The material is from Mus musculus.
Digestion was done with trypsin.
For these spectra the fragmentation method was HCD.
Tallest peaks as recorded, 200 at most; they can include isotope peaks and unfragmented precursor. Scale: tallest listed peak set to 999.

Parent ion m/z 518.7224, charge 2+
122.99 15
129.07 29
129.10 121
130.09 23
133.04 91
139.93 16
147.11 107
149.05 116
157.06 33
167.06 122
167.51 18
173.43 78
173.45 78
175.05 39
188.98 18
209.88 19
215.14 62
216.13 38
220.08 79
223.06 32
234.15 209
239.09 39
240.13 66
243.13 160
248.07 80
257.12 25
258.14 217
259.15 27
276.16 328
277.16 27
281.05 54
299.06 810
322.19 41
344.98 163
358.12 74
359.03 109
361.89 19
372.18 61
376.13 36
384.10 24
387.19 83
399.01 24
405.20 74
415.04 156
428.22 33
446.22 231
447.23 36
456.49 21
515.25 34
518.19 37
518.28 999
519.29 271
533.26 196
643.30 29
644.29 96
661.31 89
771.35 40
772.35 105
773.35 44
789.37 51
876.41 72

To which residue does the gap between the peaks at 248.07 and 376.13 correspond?
Here the gap is 128.06, a match for glutamine (Q) with its residue mass of 128.06.

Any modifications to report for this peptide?
The answer is yes: carbamidomethylation on C1.

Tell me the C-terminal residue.
The residue is lysine (K).

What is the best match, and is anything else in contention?
1. C[Carbamidomethyl]SQQSPDSK (high)

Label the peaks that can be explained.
[(147.11, "y1+ +K"), (234.15, "y2+ +S"), (446.22, "y4+ +PD"), (533.26, "y5+ +S"), (661.31, "y6+ +Q"), (789.37, "y7+ +Q"), (876.41, "y8+ +S"), (248.07, "b2+ +C[Carbamidomethyl]S"), (376.13, "b3+ +Q"), (129.10, "y1-H2O+"), (130.09, "y1-NH3+"), (216.13, "y2-H2O+"), (428.22, "y4-H2O+"), (515.25, "y5-H2O+"), (643.30, "y6-H2O+"), (644.29, "y6-NH3+"), (772.35, "y7-NH3+"), (358.12, "b3-H2O+"), (133.04, "a1+"), (220.08, "a2+"), (447.23, "y4+ 13C"), (773.35, "y7-NH3+ 13C")]

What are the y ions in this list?
y1, y2, y4, y5, y6, y7 and y8.